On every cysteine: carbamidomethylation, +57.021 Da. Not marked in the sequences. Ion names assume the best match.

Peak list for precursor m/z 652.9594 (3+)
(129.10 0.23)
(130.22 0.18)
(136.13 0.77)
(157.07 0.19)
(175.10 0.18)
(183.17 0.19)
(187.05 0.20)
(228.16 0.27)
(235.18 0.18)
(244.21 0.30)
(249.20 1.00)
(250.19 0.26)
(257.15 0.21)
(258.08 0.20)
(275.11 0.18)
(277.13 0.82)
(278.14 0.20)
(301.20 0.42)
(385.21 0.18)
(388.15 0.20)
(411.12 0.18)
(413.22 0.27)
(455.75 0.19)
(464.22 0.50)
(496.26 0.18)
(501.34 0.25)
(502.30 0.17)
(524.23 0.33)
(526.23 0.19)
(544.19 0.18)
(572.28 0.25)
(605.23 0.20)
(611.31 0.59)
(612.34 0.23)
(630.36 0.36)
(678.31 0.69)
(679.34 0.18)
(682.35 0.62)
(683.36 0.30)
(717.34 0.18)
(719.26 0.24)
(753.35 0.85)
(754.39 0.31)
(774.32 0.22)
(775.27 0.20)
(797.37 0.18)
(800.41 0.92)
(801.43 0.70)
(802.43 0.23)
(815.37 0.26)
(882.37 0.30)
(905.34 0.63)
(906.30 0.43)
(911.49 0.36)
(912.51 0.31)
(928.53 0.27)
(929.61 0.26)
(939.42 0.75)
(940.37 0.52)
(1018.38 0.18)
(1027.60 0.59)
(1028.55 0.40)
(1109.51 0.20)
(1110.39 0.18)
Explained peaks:
m/z 244.21: y2 +PK
m/z 301.20: y3 +G
m/z 464.22: y4 +Y
m/z 611.31: y5 +F
m/z 682.35: y6 +A
m/z 753.35: y7 +A
m/z 882.37: y8 +E
m/z 939.42: y9 +G
m/z 1109.51: y11 +GI
m/z 572.28: b5
m/z 719.26: b6 +F
m/z 905.34: b8 +EG
m/z 1018.38: b9 +I
m/z 129.10: y1-H2O
m/z 544.19: a5
m/z 136.13: imm(Y)
m/z 612.34: y5 isotope
m/z 683.36: y6 isotope
m/z 754.39: y7 isotope
m/z 906.30: b8 isotope
m/z 940.37: y9 isotope
Likeliest peptide: MGMDHFEGIGEAAFYGPK
Assignment confidence: 0.99
Modifications: none | Chemical formula: C88H125N21O26S2 | Theoretical neutral mass: 1955.8546 Da | Precursor error: +0.9 ppm | Cleavages seen: 12 of 17 | Protein match: Threonine--tRNA ligase (thrS, Q115S7) | Organism: Trichodesmium erythraeum | Measured neutral mass: 1955.856 Da

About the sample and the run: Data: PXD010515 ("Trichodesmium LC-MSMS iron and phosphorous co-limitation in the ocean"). Organism of origin: Trichodesmium erythraeum IMS101. Experimental condition: strain: IMS101. Proteins were digested with trypsin. Instrument for these spectra: Orbitrap Fusion. Fragment m/z values are accurate only to about 0.5.